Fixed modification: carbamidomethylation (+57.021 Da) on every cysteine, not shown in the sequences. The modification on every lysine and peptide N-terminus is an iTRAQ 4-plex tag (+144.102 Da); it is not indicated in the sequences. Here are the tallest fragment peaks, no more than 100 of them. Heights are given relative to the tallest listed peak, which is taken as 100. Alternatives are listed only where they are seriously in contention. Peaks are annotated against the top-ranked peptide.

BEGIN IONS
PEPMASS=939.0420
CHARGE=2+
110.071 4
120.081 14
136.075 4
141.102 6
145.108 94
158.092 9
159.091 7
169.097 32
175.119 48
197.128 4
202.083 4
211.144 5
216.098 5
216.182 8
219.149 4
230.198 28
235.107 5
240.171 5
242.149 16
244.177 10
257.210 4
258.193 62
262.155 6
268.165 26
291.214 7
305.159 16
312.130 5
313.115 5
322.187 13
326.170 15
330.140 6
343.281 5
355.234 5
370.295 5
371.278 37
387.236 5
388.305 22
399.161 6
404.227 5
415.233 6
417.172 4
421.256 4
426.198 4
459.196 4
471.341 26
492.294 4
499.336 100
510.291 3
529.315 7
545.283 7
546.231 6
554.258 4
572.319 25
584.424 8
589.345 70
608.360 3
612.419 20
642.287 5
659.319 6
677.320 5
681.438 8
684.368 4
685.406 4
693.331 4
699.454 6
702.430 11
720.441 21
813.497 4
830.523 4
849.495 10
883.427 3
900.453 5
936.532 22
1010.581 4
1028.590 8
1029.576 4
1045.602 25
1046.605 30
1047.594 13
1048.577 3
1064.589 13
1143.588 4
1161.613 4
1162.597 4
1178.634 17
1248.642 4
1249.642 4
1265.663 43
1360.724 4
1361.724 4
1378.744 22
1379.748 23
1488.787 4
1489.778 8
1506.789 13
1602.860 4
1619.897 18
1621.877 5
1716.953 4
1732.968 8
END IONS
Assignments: y1 (175.119) | y2 (322.187) | y3 (421.256) | y4 (492.294) | y5 (589.345) | y6 (702.430) | y7 (849.495) | y8 (936.532) | y9 (1064.589) | y10 (1178.634) | y11 (1265.663) | y12 (1378.744) | y14 (1619.897) | b1 (258.193) | b2 (371.278) | b3 (499.336) | b4 (612.419) | b5 (699.454) | b6 (813.497) | b8 (1028.590) | y1-NH3 (158.092) | y2-NH3 (305.159) | y3-NH3 (404.227) | y5-NH3 (572.319) | y6-NH3 (685.406) | y10-NH3 (1161.613) | y11-NH3 (1248.642) | y12-H2O (1360.724) | y12-NH3 (1361.724) | y13-H2O (1488.787) | y13-NH3 (1489.778) | y14-NH3 (1602.860) | b5-H2O (681.438) | b8-H2O (1010.581) | a1 (230.198) | a2 (343.281) | a3 (471.341) | a4 (584.424) | internal PA-CO (141.102) | internal PA (169.097) | internal SN (202.083) | internal IP (211.144) | internal QS (216.098) | internal SF (235.107) | internal LQ (242.149) | internal PAV (268.165) | internal SNQ-H2O (312.130) | internal SNQ (330.140) | internal LQL (355.234) | internal PAVF (415.233) | internal SNQS (417.172) | immonium F (120.081) | cleaved tag (145.108) | y11-NH3 iso1 (1249.642) | y12 iso1 (1379.748)
Best hit: ILQLSNQSFIPAVFR, secure
Modifications: only the fixed ones
Elemental formula: C85[13C]3H141N22[15N]O22
Monoisotopic mass: 1876.0693 Da
Mass error: +0.1 ppm
Backbone bonds with an ion: 14 of 14
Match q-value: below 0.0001
Protein: Hydrocephalus-inducing protein (Hydin, Q80W93)
Residues: 872-886
Observed mass: 1876.069 Da
Order not shown by the fragments: none

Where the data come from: The analysed material came from Mus musculus. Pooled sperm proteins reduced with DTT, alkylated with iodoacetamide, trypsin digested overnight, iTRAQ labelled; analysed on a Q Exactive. Digestion: trypsin. Measurements were performed with Q Exactive as the instrument.